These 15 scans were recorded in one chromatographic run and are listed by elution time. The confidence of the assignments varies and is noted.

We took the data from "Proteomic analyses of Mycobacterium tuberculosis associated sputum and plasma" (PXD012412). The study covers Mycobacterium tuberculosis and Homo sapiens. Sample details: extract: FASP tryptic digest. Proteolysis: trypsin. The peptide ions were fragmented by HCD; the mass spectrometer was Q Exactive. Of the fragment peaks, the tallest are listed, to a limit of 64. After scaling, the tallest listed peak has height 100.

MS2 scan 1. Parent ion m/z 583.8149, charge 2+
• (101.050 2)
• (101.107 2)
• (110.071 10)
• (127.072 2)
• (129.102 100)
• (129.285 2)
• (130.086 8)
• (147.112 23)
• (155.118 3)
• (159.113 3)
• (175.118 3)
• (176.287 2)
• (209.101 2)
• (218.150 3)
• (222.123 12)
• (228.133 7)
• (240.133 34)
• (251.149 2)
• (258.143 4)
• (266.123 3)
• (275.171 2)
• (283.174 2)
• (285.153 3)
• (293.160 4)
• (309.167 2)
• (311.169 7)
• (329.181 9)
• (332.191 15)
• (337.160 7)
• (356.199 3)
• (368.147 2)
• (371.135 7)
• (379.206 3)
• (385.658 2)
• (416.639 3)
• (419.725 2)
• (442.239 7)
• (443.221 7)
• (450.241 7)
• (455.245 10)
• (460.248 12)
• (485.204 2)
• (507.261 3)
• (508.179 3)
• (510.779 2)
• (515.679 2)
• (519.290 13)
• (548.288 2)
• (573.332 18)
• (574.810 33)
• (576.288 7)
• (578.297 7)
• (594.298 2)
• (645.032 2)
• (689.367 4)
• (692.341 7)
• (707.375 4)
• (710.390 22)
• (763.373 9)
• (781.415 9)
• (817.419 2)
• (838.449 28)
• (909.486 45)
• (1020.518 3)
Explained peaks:
147.112: y1
218.150: y2
275.171: y3
332.191: y4
460.248: y5
573.332: y6
710.390: y7
781.415: y8
838.449: y9
419.725: y9 2+
909.486: y10
455.245: y10 2+
519.290: y11 2+
258.143: b2
329.181: b3
594.298: b6
707.375: b7
1020.518: b11
129.102: y1-H2O
130.086: y1-NH3
443.221: y5-NH3
510.779: y11-NH3 2+
240.133: b2-H2O
311.169: b3-H2O
576.288: b6-H2O
689.367: b7-H2O
817.419: b8-H2O
574.810: precursor-H2O 2+
209.101: int. AH
251.149: int. HL
266.123: int. GAH
337.160: int. AGAH
379.206: int. HLQ
450.241: int. AHLQ
101.107: K immonium
110.071: H immonium
Suggested sequence: EKAGAHLQGGAK
Posterior probability: 99%

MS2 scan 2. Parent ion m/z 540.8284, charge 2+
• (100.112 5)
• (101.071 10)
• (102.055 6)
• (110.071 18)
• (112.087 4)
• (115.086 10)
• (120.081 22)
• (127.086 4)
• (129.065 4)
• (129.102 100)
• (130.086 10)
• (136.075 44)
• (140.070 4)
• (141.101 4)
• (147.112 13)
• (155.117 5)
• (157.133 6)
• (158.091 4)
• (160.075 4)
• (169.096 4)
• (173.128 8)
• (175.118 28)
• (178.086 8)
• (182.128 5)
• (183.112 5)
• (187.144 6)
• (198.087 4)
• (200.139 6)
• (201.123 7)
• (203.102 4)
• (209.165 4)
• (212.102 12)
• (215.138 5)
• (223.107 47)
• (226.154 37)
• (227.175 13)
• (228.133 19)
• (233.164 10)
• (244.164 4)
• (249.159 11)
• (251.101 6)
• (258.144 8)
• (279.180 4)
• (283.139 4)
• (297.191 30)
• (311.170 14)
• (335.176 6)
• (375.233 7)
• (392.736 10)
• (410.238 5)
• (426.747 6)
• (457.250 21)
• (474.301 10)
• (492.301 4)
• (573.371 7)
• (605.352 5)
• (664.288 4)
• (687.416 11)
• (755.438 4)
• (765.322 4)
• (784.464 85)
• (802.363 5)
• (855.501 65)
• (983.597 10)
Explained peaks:
175.118: y1
375.233: y3
474.301: y4
573.371: y5
687.416: y6
784.464: y7
392.736: y7 2+
855.501: y8
983.597: y9
492.301: y9 2+
226.154: b2
297.191: b3
158.091: y1-NH3
279.180: b3-H2O
283.139: int. APN
311.170: int. PNV
410.238: int. PNVV
112.087: R-NH3 immonium
Suggested sequence: PKAPNVVVTR
Posterior probability: 99%

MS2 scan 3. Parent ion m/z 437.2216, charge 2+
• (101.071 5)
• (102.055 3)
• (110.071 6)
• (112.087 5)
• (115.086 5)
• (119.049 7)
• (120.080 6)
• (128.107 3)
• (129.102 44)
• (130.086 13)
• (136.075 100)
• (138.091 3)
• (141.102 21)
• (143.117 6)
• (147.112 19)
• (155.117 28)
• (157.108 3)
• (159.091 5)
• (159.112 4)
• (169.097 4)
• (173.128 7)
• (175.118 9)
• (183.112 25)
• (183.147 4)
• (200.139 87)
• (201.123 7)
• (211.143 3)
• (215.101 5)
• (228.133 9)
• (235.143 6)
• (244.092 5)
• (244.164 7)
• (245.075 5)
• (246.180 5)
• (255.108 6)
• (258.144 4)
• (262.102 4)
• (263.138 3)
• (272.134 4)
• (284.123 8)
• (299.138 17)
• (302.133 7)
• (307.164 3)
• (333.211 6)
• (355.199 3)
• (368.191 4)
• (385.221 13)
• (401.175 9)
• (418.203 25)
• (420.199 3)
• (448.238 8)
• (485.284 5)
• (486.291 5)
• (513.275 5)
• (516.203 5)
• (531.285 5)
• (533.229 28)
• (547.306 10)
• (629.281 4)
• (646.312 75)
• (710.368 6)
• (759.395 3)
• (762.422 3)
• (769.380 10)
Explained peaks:
262.102: y2
418.203: y3
533.229: y4
646.312: y5
759.395: y6
228.133: b2
244.092: y2-H2O
245.075: y2-NH3
401.175: y3-NH3
516.203: y4-NH3
629.281: y5-NH3
200.139: a2
513.275: int. LDRQ
101.071: Q immonium
112.087: R-NH3 immonium
Suggested sequence: NILDRQD
Posterior probability: 99%

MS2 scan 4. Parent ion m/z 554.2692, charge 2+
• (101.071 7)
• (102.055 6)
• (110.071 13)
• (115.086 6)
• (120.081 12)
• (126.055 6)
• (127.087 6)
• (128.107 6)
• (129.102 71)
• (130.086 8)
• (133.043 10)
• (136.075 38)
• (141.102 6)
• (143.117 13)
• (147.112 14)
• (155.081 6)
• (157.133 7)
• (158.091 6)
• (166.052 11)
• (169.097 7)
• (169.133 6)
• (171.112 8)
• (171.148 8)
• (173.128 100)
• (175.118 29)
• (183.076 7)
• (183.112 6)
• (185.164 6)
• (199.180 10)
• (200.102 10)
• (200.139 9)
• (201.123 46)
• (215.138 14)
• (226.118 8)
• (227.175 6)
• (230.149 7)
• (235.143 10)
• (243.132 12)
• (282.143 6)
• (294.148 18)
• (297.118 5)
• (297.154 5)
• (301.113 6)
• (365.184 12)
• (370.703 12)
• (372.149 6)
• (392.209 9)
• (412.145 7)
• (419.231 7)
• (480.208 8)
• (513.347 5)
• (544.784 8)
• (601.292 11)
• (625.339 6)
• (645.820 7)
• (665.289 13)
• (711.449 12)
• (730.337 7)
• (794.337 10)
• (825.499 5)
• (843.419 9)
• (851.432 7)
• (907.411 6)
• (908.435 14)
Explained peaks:
166.052: y1
294.148: y2
365.184: y3
480.208: y4
665.289: y6
794.337: y7
907.411: y8
201.123: b2
230.149: y2-CH4SO
601.292: y6-CH4SO
730.337: y7-CH4SO
843.419: y8-CH4SO
183.112: b2-H2O
173.128: a2
301.113: int. GQD
372.149: int. GQDA
101.071: Q immonium
102.055: E immonium
Suggested sequence: SLLEGQDAKM(ox)
Posterior probability: 99%

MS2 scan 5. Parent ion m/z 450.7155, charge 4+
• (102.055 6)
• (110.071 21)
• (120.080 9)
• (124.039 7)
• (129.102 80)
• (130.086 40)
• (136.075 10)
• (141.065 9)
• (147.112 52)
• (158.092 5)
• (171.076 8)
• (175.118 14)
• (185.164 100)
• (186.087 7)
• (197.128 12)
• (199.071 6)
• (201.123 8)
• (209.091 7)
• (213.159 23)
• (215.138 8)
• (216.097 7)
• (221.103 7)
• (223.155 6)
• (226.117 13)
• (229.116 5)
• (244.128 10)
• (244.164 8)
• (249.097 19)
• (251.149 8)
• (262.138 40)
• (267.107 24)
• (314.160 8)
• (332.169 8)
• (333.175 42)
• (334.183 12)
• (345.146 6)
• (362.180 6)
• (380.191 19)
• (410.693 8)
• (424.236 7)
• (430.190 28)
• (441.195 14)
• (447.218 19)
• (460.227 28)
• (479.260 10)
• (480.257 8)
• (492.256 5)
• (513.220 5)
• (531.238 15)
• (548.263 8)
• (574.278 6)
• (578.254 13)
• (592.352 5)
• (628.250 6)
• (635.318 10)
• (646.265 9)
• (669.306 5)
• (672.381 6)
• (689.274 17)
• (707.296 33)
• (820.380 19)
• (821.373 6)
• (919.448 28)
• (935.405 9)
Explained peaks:
147.112: y1
820.380: b7
919.448: b8
129.102: y1-H2O
130.086: y1-NH3
102.055: E immonium
120.080: F immonium
Suggested sequence: QTSDFLQVC(cam)NDTLEK picked at isotope +2
Posterior probability: 25%

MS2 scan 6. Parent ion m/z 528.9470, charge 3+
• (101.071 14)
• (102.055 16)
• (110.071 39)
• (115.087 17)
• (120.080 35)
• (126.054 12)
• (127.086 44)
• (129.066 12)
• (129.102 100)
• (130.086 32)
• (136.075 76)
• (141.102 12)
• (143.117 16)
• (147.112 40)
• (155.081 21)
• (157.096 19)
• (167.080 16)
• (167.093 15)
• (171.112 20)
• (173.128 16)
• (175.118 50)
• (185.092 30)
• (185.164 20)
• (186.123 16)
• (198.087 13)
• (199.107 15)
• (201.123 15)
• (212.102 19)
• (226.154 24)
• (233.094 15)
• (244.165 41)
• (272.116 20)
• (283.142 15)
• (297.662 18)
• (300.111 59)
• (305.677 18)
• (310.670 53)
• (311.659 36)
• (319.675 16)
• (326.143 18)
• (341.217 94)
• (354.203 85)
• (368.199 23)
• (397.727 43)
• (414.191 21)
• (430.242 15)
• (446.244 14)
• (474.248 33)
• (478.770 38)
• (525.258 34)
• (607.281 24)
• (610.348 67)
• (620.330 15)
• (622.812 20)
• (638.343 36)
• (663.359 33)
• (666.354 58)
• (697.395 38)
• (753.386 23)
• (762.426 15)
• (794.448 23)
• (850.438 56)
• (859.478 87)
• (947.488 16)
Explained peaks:
147.112: y1
244.165: y2
341.217: y3
171.112: y3 2+
666.354: y6
753.386: y7
850.438: y8
947.488: y9
474.248: y9 2+
300.111: b2
525.258: b4
638.343: b5
319.675: b5 2+
368.199: b6 2+
622.812: b11 2+
129.102: y1-H2O
130.086: y1-NH3
226.154: y2-H2O
620.330: b5-H2O
310.670: b5-H2O 2+
272.116: a2
610.348: a5
326.143: int. PNN
607.281: int. PPSPNN
Suggested sequence: C(pyrocam)RPKLPPSPNNPPK
Posterior probability: 75%

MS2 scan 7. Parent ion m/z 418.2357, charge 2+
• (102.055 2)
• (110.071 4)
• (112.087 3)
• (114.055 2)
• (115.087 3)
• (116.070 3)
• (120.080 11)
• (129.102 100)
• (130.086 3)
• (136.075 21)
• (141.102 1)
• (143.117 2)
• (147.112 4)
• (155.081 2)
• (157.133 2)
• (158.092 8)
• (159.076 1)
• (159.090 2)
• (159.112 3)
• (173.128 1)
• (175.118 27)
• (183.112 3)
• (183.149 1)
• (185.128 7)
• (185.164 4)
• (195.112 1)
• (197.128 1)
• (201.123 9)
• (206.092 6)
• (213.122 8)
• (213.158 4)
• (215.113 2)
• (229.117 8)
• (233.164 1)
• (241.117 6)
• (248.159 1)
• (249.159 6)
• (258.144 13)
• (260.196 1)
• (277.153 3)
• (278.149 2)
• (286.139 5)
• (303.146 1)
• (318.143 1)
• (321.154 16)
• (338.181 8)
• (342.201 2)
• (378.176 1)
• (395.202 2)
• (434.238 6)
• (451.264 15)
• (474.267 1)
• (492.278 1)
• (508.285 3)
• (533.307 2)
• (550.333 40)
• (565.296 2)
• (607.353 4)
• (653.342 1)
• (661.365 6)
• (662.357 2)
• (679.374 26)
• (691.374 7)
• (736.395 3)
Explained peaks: no assignments
Suggested sequence: no confident match

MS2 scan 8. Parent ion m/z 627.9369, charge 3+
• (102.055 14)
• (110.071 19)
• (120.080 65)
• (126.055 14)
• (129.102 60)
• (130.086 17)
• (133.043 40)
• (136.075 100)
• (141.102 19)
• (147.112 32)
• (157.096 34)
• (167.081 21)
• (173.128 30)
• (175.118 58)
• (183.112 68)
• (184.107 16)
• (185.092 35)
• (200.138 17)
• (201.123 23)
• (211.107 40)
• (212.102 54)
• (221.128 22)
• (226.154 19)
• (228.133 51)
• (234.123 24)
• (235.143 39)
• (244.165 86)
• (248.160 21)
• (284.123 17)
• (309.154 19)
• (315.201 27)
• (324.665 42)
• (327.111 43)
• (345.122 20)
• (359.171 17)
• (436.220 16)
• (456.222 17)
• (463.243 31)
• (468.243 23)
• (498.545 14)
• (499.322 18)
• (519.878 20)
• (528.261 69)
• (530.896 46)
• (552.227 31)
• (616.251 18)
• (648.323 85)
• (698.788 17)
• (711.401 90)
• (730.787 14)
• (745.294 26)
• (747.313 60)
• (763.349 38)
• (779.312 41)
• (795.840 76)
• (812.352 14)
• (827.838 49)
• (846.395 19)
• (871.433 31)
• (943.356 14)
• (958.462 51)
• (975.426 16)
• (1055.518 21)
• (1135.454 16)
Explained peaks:
175.118: y1
463.243: y3
648.323: y5
324.665: y5 2+
763.349: y6
730.787: y11 2+
779.312: y12 2+
519.878: y12 3+
827.838: y13 2+
552.227: y13 3+
228.133: b2
975.426: y8-CH4SO
1135.454: y9-CH4SO
698.788: y11-CH4SO 2+
747.313: y12-CH4SO 2+
795.840: y13-CH4SO 2+
211.107: b2-NH3
200.138: a2
309.154: int. NPP
359.171: int. PNF
456.222: int. PPNF
616.251: int. PPNFC(cam)
745.294: int. PPNFC(cam)E
102.055: E immonium
120.080: F immonium
133.043: C(cam) immonium
Suggested sequence: LNPPNFC(cam)EM(ox)DGQC(cam)KR
Posterior probability: 99%

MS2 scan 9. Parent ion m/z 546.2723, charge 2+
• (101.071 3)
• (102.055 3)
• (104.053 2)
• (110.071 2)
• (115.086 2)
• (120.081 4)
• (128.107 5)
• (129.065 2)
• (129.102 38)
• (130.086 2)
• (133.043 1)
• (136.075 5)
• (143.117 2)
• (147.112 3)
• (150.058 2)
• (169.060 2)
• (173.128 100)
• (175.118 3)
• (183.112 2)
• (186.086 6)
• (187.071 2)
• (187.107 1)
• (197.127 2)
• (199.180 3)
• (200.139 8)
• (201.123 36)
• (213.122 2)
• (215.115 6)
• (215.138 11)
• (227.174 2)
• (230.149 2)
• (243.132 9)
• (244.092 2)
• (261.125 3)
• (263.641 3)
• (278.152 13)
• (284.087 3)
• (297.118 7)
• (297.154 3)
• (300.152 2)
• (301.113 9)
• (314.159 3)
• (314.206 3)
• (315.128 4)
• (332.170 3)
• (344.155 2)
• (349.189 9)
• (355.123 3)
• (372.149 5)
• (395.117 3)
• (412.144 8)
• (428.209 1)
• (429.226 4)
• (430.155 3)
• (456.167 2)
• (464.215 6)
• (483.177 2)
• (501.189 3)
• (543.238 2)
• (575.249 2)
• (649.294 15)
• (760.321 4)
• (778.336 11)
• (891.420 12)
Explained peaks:
150.058: y1
278.152: y2
349.189: y3
464.215: y4
649.294: y6
778.336: y7
891.420: y8
201.123: b2
314.206: b3
261.125: y2-NH3
575.249: y5-NH3
760.321: y7-H2O
183.112: b2-H2O
173.128: a2
169.060: int. EG-H2O
186.086: int. GQ
187.071: int. EG
199.180: int. LL-CO
200.139: int. AK
215.138: int. LE-CO
227.174: int. LL
243.132: int. LE
244.092: int. QD
297.118: int. EGQ-H2O
300.152: int. LEG
301.113: int. GQD
315.128: int. EGQ
372.149: int. GQDA
428.209: int. LEGQ
430.155: int. EGQD
101.071: Q immonium
102.055: E immonium
104.053: M immonium
Suggested sequence: SLLEGQDAKM
Posterior probability: 99%

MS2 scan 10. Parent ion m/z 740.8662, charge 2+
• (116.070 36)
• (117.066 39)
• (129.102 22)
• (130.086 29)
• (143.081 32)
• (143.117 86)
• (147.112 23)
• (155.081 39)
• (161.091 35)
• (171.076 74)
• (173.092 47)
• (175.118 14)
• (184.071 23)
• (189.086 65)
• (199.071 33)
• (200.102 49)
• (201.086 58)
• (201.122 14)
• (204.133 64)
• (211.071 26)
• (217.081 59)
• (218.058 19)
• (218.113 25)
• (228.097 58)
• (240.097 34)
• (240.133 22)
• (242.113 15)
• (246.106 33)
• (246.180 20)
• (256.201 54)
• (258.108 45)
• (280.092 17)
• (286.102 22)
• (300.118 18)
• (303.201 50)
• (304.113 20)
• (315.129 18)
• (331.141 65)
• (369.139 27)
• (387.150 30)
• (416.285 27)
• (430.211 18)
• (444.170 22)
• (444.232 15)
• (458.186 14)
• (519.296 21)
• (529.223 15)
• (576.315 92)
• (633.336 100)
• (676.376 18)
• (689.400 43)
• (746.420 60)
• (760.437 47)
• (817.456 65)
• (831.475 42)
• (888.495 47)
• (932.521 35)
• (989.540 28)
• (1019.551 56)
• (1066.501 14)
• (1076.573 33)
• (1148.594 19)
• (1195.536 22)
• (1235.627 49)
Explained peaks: no assignments
Suggested sequence: not identified

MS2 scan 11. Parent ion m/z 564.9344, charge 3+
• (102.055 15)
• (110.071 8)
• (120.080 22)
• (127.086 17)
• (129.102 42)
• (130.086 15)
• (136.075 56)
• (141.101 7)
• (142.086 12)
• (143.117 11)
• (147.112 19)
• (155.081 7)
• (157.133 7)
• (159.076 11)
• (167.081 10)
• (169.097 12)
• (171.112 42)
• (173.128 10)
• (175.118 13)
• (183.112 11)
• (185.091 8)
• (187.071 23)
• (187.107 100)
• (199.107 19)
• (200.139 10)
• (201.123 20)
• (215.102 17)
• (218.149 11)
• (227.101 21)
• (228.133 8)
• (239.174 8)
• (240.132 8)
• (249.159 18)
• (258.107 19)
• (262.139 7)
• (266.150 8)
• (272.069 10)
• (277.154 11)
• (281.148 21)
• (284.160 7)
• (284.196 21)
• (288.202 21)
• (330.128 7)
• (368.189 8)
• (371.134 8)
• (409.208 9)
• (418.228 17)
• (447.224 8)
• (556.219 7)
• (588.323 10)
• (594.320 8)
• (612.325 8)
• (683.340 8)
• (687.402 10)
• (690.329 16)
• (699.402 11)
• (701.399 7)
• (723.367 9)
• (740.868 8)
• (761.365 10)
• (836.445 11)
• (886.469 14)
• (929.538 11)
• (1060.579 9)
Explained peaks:
147.112: y1
262.139: y2
409.208: y3
594.320: y4
723.367: y5
836.445: y6
683.340: y11 2+
199.107: b2
129.102: y1-H2O
130.086: y1-NH3
171.112: a2
102.055: E immonium
120.080: F immonium
Suggested sequence: TPEVDDEALEK(cam)FDK
Posterior probability: 70%
Other possibilities: TPEVDDEALE(cam)KFDK (confidence 5%)
Same sequence; the site is what is uncertain.

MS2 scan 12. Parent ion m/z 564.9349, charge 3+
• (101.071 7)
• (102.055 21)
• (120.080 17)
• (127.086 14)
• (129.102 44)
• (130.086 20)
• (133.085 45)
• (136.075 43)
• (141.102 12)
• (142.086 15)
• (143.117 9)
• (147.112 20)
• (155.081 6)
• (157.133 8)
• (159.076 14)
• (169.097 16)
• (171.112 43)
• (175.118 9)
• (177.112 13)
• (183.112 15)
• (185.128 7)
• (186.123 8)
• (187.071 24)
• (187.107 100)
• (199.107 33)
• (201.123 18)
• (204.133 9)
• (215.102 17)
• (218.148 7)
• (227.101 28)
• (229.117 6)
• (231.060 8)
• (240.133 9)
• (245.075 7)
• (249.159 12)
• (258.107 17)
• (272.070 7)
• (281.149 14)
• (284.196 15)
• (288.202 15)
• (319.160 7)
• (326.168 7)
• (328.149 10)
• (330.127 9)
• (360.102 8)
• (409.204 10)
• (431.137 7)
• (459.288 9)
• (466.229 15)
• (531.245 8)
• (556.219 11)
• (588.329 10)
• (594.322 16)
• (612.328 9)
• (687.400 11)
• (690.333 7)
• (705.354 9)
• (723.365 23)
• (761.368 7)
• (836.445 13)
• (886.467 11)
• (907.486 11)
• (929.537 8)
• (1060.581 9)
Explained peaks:
147.112: y1
319.160: y2
466.229: y3
594.322: y4
723.365: y5
836.445: y6
907.486: y7
199.107: b2
328.149: b3
129.102: y1-H2O
130.086: y1-NH3
705.354: y5-H2O
409.204: b4-H2O
171.112: a2
326.168: int. PEV
330.127: int. VDD
360.102: int. DDE
431.137: int. DDEA
556.219: int. PEVDD
102.055: E immonium
120.080: F immonium
Suggested sequence: TPEVDDEALEKFD(cam)K
Posterior probability: 70%

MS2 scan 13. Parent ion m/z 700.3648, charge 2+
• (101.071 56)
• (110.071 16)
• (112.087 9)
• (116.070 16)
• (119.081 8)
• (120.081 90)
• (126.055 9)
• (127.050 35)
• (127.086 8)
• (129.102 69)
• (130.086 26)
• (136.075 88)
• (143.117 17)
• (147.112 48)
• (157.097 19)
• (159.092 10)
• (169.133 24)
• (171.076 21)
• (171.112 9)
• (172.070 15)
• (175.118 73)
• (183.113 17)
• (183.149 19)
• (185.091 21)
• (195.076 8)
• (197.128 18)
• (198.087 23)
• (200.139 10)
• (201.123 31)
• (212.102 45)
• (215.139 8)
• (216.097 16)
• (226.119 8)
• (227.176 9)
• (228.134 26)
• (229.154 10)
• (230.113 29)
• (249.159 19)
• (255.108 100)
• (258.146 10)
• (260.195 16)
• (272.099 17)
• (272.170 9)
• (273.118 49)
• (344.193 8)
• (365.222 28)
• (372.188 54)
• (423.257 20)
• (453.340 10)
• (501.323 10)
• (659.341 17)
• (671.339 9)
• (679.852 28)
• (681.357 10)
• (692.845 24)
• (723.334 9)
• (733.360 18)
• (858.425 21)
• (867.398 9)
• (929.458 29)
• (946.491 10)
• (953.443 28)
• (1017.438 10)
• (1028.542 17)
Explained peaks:
147.112: y1
260.195: y2
423.257: y3
858.425: y7
929.458: y8
1028.542: y9
273.118: b2
372.188: b3
129.102: y1-H2O
130.086: y1-NH3
255.108: b2-H2O
344.193: a3
212.102: int. AGT-H2O
228.134: int. VAG
230.113: int. AGT
101.071: Q immonium
136.075: Y immonium
Suggested sequence: (carb)-TQVVAGTNYYIK
Posterior probability: 90%

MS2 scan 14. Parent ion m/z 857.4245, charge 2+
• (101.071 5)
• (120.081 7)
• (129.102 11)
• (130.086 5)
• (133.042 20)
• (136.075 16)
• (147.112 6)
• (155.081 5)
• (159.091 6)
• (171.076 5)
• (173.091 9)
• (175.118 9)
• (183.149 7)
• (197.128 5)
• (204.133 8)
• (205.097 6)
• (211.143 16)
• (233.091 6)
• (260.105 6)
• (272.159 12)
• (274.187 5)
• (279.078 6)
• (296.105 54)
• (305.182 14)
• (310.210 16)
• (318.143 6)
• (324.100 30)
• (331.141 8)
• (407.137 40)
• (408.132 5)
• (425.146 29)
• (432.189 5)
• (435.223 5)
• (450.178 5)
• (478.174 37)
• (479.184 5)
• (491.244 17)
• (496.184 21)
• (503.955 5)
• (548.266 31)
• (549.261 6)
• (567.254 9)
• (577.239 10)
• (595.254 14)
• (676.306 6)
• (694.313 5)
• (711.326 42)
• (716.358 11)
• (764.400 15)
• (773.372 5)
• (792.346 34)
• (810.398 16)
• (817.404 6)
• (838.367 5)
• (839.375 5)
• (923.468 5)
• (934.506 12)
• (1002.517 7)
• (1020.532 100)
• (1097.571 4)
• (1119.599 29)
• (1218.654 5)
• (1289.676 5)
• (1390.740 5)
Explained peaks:
147.112: y1
491.244: y4
548.266: y5
711.326: y6
810.398: y7
923.468: y8
1020.532: y9
1119.599: y10
1218.654: y11
1390.740: y13
324.100: b2
425.146: b3
496.184: b4
595.254: b5
694.313: b6
129.102: y1-H2O
130.086: y1-NH3
1002.517: y9-H2O
407.137: b3-H2O
478.174: b4-H2O
577.239: b5-H2O
676.306: b6-H2O
773.372: b7-H2O
133.042: a1
296.105: a2
567.254: a5
155.081: int. TA-H2O
173.091: int. TA
183.149: int. PL-CO
197.128: int. VP
211.143: int. PL
272.159: int. TAV
310.210: int. VPL
435.223: int. YTAV
136.075: Y immonium
Suggested sequence: C(cam)YTAVVPLVYGGE(cam)TK
Posterior probability: 40%

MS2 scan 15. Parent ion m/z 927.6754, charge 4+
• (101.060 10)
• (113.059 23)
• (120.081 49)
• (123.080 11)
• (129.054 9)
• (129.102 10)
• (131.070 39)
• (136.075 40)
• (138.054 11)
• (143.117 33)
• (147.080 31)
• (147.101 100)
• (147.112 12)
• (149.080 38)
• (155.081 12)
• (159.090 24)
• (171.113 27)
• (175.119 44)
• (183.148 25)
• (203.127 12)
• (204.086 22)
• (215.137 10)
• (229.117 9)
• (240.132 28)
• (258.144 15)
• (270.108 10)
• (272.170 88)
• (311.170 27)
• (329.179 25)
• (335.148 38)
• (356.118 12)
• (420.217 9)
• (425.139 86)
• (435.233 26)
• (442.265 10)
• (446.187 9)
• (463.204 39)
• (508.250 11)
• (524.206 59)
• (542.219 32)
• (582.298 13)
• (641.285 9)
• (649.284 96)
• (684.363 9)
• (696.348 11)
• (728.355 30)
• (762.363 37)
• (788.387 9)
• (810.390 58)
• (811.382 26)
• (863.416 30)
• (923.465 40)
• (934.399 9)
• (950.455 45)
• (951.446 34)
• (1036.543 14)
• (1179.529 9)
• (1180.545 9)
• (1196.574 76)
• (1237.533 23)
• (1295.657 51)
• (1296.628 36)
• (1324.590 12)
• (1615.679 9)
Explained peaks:
175.119: y1
335.148: y2
463.204: y3
649.284: y4
762.363: y5
863.416: y6
950.455: y7
1180.545: y9
1324.590: y11
171.113: b2
258.144: b3
329.179: b4
442.265: b5
684.363: b8
446.187: y3-NH3
240.132: b3-H2O
311.170: b4-H2O
143.117: a2
120.081: F immonium
136.075: Y immonium
159.090: W immonium
Suggested sequence: AVSALGNAYFGSGSGPITLDDVEC(cam)SGTESTLWQC(cam)R picked at isotope +2
Posterior probability: 90%